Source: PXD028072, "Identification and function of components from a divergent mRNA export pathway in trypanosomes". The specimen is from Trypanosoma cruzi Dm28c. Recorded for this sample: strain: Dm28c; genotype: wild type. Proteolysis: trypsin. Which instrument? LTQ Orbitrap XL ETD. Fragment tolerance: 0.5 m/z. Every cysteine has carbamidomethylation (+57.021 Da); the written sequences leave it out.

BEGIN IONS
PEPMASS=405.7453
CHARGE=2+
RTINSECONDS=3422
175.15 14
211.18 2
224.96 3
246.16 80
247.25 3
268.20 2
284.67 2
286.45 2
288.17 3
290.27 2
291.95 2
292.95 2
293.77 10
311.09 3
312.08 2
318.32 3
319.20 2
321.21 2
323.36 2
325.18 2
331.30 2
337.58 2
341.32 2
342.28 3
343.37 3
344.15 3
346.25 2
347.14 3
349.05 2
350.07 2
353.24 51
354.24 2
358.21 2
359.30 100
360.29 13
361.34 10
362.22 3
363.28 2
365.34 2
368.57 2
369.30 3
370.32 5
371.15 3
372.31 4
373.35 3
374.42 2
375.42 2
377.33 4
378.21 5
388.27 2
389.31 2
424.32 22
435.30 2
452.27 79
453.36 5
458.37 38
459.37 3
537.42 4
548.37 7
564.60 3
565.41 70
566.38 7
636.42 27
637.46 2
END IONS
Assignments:
- 175.15: y1
- 246.16: y2
- 359.30: y3
- 458.37: y4
- 293.77: y5++
- 353.24: b3
- 452.27: b4
- 565.41: b5
- 636.42: b6
- 341.32: y3-H2O
- 342.28: y3-NH3
- 548.37: b5-NH3
- 325.18: a3
- 424.32: a4
- 537.42: a5
- 354.24: b3 M+1
- 360.29: y3 M+1
- 453.36: b4 M+1
- 459.37: y4 M+1
- 566.38: b5 M+1
- 637.46: b6 M+1
First choice: [Gln->pyro-Glu]-QLQVLAR, 99%
PTMs: cyclisation to pyroglutamate on the N-terminus | Molecular formula: C36H63N11O10 | Calculated monoisotopic mass: 809.4759 Da | Intensity explained: 83% | Backbone bonds with an ion: 5 of 6 | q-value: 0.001 | Organism: Trypanosoma cruzi